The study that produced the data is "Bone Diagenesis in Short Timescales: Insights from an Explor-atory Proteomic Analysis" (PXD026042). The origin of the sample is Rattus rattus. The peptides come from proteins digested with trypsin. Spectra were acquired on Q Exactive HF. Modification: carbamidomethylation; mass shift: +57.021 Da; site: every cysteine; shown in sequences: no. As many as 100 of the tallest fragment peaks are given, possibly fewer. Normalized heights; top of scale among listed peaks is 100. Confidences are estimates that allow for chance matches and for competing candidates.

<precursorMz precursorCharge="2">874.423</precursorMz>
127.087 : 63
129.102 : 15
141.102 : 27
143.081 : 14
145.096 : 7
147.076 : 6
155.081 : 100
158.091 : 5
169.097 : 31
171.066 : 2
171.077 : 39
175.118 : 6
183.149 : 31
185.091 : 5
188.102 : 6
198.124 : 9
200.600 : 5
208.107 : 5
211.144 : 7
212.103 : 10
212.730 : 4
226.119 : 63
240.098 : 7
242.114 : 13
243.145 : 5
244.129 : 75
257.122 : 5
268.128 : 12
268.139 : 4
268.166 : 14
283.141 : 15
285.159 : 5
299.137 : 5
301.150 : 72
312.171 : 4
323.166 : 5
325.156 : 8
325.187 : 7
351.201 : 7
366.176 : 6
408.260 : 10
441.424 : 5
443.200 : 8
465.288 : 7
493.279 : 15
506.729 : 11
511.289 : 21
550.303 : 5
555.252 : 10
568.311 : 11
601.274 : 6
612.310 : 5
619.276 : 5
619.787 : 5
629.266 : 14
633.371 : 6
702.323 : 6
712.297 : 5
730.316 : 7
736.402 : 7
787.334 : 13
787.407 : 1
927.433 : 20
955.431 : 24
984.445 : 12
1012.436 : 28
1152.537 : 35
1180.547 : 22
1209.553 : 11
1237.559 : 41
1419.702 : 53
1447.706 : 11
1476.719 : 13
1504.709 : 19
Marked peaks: y2 at 147.076, y3 at 244.129, y4 at 301.150, y6 at 511.289, y7 at 568.311, y9 at 736.402, b4 at 443.200, b6 at 629.266, b7 at 730.316, b8 at 787.334, b10 at 955.431, b11 at 1012.436, b11++ at 506.729, b12++ at 555.252, b13 at 1180.547, b14 at 1237.559, b14++ at 619.276, b16 at 1447.706, b17 at 1504.709, y3-H2O at 226.119, y4-H2O at 283.141, b7-H2O at 712.297, a6 at 601.274, a10 at 927.433, a11 at 984.445, a13 at 1152.537, a16 at 1419.702, a17 at 1476.719, int GPI at 268.166, int GPIG at 325.187, int PAGPIG at 493.279
Matches:
- NGDRGETGPAGPAGPIGPAG (confidence 0.99)
Mods: none | Elemental formula: C72H114N24O27 | Calculated mass: 1746.8285 Da | Bond coverage: 12 of 19 | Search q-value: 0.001 | Termini: one end was not made by the enzyme